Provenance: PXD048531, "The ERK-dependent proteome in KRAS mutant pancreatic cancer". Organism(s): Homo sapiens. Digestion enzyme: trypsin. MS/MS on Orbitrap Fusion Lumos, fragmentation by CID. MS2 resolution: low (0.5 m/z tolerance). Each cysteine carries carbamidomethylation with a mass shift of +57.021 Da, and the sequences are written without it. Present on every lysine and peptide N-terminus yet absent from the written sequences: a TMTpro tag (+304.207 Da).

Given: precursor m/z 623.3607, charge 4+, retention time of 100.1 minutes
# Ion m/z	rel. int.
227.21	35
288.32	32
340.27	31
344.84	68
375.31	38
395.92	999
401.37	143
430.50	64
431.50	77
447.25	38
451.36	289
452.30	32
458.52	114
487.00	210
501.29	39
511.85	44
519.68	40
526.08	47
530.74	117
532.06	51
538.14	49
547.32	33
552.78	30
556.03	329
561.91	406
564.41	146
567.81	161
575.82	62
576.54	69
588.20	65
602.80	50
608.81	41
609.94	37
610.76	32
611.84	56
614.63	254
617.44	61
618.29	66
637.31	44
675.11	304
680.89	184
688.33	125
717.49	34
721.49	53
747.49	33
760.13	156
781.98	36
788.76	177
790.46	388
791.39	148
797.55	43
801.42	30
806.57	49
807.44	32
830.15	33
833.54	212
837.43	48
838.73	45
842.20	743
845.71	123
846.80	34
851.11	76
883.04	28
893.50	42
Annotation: 395.92 is y4 2+ | 401.37 is b6 2+ | 447.25 is b2 | 451.36 is y1 | 452.30 is y1 isotope | 458.52 is b7 2+ | 487.00 is b8 2+ | 564.41 is y2 | 688.33 is b5 | 760.13 is y11 2+ | 788.76 is y12 2+ | 790.46 is y4 | 791.39 is y4 isotope | 801.42 is b6 | 842.20 is b15-H2O 2+ | 845.71 is y13 2+
Potential peptides:
1) AAGALLNGPPQFSTAPEIK: secure, 99%
PTMs: only the fixed ones | Elemental formula: C101[13C]14H186N24[15N]4O32 | Precursor mass error: -0.1 ppm | Explained intensity: 50% | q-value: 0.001 | Species: Homo sapiens | Residues the ladder does not order: A1-A2, G3-L5, P9-A15, P16-E17